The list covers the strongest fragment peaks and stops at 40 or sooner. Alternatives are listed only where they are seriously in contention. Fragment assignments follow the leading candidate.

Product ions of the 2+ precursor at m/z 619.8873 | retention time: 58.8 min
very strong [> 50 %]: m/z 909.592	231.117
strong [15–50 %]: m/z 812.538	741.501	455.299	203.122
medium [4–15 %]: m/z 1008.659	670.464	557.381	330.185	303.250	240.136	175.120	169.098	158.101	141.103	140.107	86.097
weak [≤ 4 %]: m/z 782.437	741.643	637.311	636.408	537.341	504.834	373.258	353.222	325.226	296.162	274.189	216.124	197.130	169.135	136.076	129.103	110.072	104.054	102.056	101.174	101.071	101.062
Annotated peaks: 175.12 -> y1 +R | 274.19 -> y2 +V | 373.26 -> y3 +V | 557.38 -> y4 +K(+56.03) | 670.46 -> y5 +L | 741.50 -> y6 +A | 812.54 -> y7 +A | 909.59 -> y8 +P | 455.30 -> y8^2 | 1008.66 -> y9 +V | 504.83 -> y9^2 | 231.12 -> b2 +MV | 330.19 -> b3 +V | 203.12 -> a2 | 141.10 -> internal-PA-28 | 169.10 -> internal-PA | 169.14 -> internal-VP-28 | 197.13 -> internal-VP | 240.14 -> internal-PAA | 353.22 -> internal-PAAL | 537.34 -> internal-PAALK(+56.03) | 636.41 -> internal-PAALK(+56.03)V | 86.10 -> Imm-L/I | 104.05 -> Imm-M
Peptide matches: {"MVVPAALK(+56.03)VVR": "90%"}
PTMs: propionylation on K8
Calculated monoisotopic mass: 1237.7580 Da
Mass error: +1.6 ppm
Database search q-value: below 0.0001
Precursor neutral mass: 1237.760 Da

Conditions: The sample analysed here came from Homo sapiens. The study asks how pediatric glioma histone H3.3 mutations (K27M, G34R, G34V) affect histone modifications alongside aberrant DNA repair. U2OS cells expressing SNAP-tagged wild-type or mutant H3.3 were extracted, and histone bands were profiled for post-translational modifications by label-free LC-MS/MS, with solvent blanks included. The sample: strain: U2OS; material: cells (histone gel bands from total extract). The enzyme used for digestion was trypsin. For these measurements the instrument was Q Exactive HF and fragmentation was done by HCD.